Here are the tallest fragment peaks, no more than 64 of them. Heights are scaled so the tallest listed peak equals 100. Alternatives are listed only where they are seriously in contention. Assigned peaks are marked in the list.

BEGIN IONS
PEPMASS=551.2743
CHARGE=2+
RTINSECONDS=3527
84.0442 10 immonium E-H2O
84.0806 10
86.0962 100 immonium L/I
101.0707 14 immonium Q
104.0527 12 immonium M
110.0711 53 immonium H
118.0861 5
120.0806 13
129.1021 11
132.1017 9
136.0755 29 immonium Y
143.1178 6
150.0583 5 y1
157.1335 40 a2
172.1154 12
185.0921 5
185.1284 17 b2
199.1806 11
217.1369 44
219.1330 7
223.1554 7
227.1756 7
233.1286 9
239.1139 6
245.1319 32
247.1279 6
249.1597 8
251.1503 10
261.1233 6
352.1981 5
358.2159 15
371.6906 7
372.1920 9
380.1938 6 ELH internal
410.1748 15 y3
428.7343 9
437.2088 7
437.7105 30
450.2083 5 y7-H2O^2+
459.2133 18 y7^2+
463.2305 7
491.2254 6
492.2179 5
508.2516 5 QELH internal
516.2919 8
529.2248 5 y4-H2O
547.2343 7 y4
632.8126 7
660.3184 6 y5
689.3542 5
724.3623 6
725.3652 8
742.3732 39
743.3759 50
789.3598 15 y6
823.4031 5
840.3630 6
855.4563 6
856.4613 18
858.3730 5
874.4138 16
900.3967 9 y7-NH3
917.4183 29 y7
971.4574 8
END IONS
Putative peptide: ALQELHPYM
Probability correct: 0.99
Competing matches: nothing close
Mods: none
Precursor mass error: +1.4 ppm
Matched intensity: 44%
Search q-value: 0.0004
Observed mass: 1100.534 Da
Stretches of unproven order: A1-L2, P7-Y8

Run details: Taxonomy: Homo sapiens. Experimental condition: run type: fraction series; strain: SK-N-MC expressing HLA-A*02:01; material: cells; health: Ewing sarcoma; treatment: interferon gamma; dose: 100 IU/mL; time: 24 h; extract: HLA class I peptides (bb7.2 immunoprecipitation); fraction: 10. There was no protease digestion in this experiment. Instrument = Orbitrap Fusion; fragmentation = HCD.